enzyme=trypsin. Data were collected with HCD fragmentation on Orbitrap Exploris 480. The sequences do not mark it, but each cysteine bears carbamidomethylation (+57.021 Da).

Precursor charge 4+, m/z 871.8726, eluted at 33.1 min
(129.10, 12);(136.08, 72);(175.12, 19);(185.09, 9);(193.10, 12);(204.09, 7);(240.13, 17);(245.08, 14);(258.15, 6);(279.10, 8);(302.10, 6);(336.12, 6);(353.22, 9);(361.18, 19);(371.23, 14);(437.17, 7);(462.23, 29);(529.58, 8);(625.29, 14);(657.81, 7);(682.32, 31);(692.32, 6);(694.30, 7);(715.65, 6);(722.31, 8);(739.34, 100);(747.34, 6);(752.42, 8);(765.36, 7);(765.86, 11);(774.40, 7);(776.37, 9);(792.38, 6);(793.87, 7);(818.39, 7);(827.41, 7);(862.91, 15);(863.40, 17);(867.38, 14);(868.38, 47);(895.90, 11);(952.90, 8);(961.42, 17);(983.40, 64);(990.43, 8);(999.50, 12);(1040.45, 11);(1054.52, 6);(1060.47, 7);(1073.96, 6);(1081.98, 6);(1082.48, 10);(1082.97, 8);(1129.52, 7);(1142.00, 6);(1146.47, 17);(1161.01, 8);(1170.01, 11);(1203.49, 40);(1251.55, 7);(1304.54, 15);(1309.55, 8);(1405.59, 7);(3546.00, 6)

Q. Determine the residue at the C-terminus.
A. R = arginine.

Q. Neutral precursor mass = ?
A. Subtract 1.00728 from the m/z and multiply the result by 4: 3483.461 Da.

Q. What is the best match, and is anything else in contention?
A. EKLPGHHDQSGQSQGM(ox)GMGTTTGYDEGGYTGER, probability 0.98

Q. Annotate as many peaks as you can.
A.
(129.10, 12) ?;(136.08, 72) Y immonium;(175.12, 19) y1;(185.09, 9) ?;(193.10, 12) ?;(204.09, 7) ?;(240.13, 17) b2-H2O;(245.08, 14) int. DE;(258.15, 6) b2;(279.10, 8) int. YD;(302.10, 6) int. DEG;(336.12, 6) int. GYD;(353.22, 9) b3-H2O;(361.18, 19) y3;(371.23, 14) b3;(437.17, 7) int. TGYD;(462.23, 29) y4;(529.58, 8) b15(3+);(625.29, 14) y5;(657.81, 7) b12(2+);(682.32, 31) y6;(692.32, 6) b13-H2O(2+);(694.30, 7) ?;(715.65, 6) ?;(722.31, 8) y7-NH3;(739.34, 100) y7;(747.34, 6) ?;(752.42, 8) ?;(765.36, 7) b14(2+);(765.86, 11) b14(2+)+i;(774.40, 7) ?;(776.37, 9) ?;(792.38, 6) ?;(793.87, 7) b15(2+);(818.39, 7) ?;(827.41, 7) ?;(862.91, 15) ?;(863.40, 17) ?;(867.38, 14) b16(2+);(868.38, 47) y8;(895.90, 11) b17(2+);(952.90, 8) b18-NH3(2+);(961.42, 17) b18(2+);(983.40, 64) y9;(990.43, 8) ?;(999.50, 12) ?;(1040.45, 11) b20(2+);(1054.52, 6) ?;(1060.47, 7) ?;(1073.96, 6) ?;(1081.98, 6) b21-H2O(2+);(1082.48, 10) b21-H2O(2+)+i;(1082.97, 8) ?;(1129.52, 7) ?;(1142.00, 6) ?;(1146.47, 17) y10;(1161.01, 8) b23-H2O(2+);(1170.01, 11) b23(2+);(1203.49, 40) y11;(1251.55, 7) b24(2+);(1304.54, 15) y12;(1309.55, 8) ?;(1405.59, 7) y13;(3546.00, 6) ?

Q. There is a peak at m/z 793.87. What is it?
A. The peak at m/z 793.87 comes from b15(2+), that is, the first 15 residues (EKLPGHHDQSGQSQG), charge 2+.

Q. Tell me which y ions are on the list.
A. y1, y3, y4, y5, y6, y7, y8, y9, y10, y11, y12 and y13.

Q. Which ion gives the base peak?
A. Ion y7 is the peak at m/z 739.34: the last 7 residues (GGYTGER), charge 1+.